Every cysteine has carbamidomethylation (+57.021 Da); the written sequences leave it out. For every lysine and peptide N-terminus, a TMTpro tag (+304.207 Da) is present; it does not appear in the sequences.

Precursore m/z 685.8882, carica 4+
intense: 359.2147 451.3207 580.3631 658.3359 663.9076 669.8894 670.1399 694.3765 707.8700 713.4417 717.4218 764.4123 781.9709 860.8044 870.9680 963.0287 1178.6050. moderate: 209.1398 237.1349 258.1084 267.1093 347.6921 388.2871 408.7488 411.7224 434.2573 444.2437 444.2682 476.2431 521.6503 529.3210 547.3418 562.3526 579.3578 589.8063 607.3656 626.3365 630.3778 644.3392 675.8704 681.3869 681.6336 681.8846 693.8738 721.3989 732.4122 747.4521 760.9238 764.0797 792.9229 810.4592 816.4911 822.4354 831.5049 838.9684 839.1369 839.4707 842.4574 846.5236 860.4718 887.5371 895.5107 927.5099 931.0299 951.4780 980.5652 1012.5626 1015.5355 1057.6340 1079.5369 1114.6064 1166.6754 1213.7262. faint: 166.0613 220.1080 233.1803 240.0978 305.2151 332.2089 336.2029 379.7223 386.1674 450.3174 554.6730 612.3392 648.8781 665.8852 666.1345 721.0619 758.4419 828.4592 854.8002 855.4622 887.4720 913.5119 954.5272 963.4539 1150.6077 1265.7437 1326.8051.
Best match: ELM[+15.9949]QEQVHVLGVGLAVHEK (0.99)
Mods: oxidation on M3 | Formula: C109[13C]14H204N28[15N]4O35S | Calculated monoisotopic mass: 2739.5239 Da | Matched intensity: 79% | Backbone bonds with an ion: 18 of 18 | Organism: Mus musculus
Matched peaks:
451.3207 → y1
580.3631 → y2
717.4218 → y3
359.2147 → y3++
816.4911 → y4
408.7488 → y4++
444.2682 → y5++
1057.6340 → y7
529.3210 → y7++
1213.7262 → y9
607.3656 → y9++
1326.8051 → y10
663.9076 → y10++
713.4417 → y11++
781.9709 → y12++
521.6503 → y12+++
831.5049 → y13++
554.6730 → y13+++
434.2573 → b1
547.3418 → b2
694.3765 → b3
822.4354 → b4
951.4780 → b5
1079.5369 → b6
1178.6050 → b7
658.3359 → b8++
707.8700 → b9++
764.4123 → b10++
792.9229 → b11++
842.4574 → b12++
870.9680 → b13++
927.5099 → b14++
963.0287 → b15++
1012.5626 → b16++
721.0619 → b17+++
764.0797 → b18+++
562.3526 → y2-H2O
630.3778 → b3-CH4SO
758.4419 → b4-CH4SO
1015.5355 → b6-CH4SO
1114.6064 → b7-CH4SO
1150.6077 → a7
669.8894 → precursor-CH4SO++++
681.3869 → precursor-H2O++++
681.6336 → precursor-NH3++++
209.1398 → int. VH-CO
237.1349 → int. VH
240.0978 → int. QE-H2O
258.1084 → int. QE
267.1093 → int. HE
336.2029 → int. VHV
386.1674 → int. QEQ
305.2151 → cleaved tag
670.1399 → precursor-CH4SO++++ 13C
681.8846 → precursor-NH3++++ 13C
721.3989 → b17+++ 13C

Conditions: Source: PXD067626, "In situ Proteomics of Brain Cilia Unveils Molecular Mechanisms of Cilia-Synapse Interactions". The sample derives from Mus musculus. The sample: extract: streptavidin-enriched biotinylated proteins; fraction: fraction 7. Protease for the digest: trypsin. Dissociation method: HCD.